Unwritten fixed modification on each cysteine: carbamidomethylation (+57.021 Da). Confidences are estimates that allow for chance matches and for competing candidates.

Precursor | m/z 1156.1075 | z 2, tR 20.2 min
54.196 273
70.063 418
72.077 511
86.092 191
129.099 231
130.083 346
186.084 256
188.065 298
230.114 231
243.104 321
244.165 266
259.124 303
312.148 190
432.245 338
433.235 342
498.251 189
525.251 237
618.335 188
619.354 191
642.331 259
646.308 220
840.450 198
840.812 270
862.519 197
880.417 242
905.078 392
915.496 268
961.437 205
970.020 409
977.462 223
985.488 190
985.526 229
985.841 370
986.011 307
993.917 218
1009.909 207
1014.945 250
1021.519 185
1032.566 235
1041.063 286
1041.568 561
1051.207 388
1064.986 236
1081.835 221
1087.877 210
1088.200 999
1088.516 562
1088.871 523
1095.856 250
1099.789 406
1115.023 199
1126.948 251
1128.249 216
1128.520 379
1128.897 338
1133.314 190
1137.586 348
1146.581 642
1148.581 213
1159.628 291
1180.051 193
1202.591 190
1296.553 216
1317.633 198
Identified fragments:
* 70.06 = imm(P)
* 880.42 = y8
* 1032.57 = y20-NH3++
* 1041.06 = y20++
* 1041.57 = y20++ 13C
* 1088.52 = y10-NH3
* 1202.59 = y11
Candidates:
- TEPGVLVSLVNPQPFSGHFSAK (confidence 0.60)
- M[+15.9949]GAPPGPTFLRAPSPPPPPPASR (confidence 0.15)
Another sequence also explains some of the peaks.

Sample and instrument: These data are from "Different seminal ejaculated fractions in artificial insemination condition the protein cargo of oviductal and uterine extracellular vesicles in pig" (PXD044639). Sample source (organism): Sus scrofa domesticus. Conditions of this sample: strain: Large White x Landrace crossbred sows; time: day 6 after onset of estrus or insemination; method: Agilent 6550 Q-TOF, reversed-phase C18, positive ESI, auto MS/MS. The proteins were cleaved with trypsin. The data were collected using CID fragmentation.